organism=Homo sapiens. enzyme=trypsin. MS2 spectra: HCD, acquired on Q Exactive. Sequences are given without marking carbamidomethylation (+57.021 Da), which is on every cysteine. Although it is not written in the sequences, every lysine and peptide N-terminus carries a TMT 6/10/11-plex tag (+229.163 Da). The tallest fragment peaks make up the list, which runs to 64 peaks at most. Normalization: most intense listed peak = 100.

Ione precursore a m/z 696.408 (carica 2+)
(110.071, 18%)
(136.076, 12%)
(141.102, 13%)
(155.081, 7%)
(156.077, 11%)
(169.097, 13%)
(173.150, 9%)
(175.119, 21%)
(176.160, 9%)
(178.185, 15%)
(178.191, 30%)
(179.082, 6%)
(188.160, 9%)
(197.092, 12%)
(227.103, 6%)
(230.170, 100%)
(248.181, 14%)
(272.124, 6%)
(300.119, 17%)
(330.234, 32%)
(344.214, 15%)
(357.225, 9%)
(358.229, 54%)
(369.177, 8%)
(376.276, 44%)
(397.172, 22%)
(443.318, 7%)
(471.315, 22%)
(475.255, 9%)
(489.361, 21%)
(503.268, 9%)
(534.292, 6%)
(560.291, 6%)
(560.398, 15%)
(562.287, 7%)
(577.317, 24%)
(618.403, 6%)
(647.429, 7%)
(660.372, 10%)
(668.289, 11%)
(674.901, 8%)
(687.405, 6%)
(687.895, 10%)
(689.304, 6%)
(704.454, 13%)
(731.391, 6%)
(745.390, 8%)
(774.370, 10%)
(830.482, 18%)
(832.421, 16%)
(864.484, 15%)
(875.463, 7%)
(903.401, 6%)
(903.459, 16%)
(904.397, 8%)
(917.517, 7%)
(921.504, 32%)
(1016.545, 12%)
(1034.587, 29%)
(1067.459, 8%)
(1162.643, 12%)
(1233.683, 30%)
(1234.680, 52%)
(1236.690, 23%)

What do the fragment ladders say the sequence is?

The precursor at m/z 696.408 with charge 2+ has a neutral mass of 1390.801 Da.

y series read C-terminus first; origin at water plus a proton (19.018):
y1 376.276: +357.258 = K(+229.16)
y2 489.361: +113.085 = L/I
y3 560.398: +71.037 = A
y4 647.429: +87.031 = S
y5 704.454: +57.025 = G
y6 864.484: +160.030 = C(+57.02)
y7 921.504: +57.020 = G
y8 1034.587: +113.083 = L/I
From the last y ion up to MH+: 357.22 = Q with the terminal +229.16

b-ion ladder, read starting at the N-terminus, from a single proton (1.007):
b1 358.229: +357.222 = Q with the terminal +229.16
b2 471.315: +113.086 = L/I
b? 745.390: +274.075 = a gap that fits C(+57.02) + N (order open)
b? 832.421: +87.031 = S
b? 903.459: +71.038 = A
b? 1016.545: +113.086 = L/I
How far from the last b ion to MH+ minus water? 357.25 = K(+229.16)

matched_peptide = QLGCGSALK; calculated_mass = 1390.801 Da. Telling L from I takes more than these masses.

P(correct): 99%
What each peak is:
376.276	y1+
489.361	y2+
560.398	y3+
647.429	y4+
704.454	y5+
864.484	y6+
921.504	y7+
1034.587	y8+
358.229	b1+
471.315	b2+
745.390	b5+
832.421	b6+
903.459	b7+
1016.545	b8+
344.214	y5-NH3++
330.234	a1+
443.318	a2+
875.463	a7+
687.405	precursor-H2O++
687.895	precursor-NH3++
230.170	intact tag